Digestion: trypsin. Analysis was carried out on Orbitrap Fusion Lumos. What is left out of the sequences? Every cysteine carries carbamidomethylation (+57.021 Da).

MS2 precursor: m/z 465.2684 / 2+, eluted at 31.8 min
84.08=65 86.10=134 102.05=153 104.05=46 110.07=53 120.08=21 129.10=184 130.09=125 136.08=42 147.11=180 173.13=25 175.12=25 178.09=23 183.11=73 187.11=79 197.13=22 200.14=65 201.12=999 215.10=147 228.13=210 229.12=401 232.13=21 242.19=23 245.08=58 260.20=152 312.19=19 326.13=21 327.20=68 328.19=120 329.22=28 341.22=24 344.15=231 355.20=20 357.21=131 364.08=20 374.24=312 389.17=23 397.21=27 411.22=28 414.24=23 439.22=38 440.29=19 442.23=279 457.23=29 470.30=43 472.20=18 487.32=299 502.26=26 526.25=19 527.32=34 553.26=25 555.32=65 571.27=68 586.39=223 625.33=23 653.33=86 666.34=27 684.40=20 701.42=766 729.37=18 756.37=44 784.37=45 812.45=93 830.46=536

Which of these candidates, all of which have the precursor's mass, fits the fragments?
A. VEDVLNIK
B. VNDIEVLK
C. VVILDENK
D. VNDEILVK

Answer A: VEDVLNIK. Matched b and y ions stand at 9 for A, 5 for B, 2 for C and 3 for D.

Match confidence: 0.99
Ion assignments:
immonium K-NH3: 84.08
immonium L/I: 86.10
immonium E: 102.05
y1-H2O: 129.10
y1-NH3: 130.09
y1: 147.11
internal DV-CO: 187.11
internal LN-CO: 200.14
a2: 201.12
internal DV: 215.10
internal LN: 228.13
b2: 229.12
y2-H2O: 242.19
internal ED: 245.08
y2: 260.20
b3-H2O: 326.13
internal VLN: 327.20
internal DVL: 328.19
internal LNI: 341.22
b3: 344.15
y3-NH3: 357.21
y3: 374.24
internal VLNI: 440.29
internal DVLN: 442.23
internal EDVL: 457.23
y4-NH3: 470.30
y4: 487.32
y5: 586.39
y6: 701.42
y7-H2O: 812.45
y7: 830.46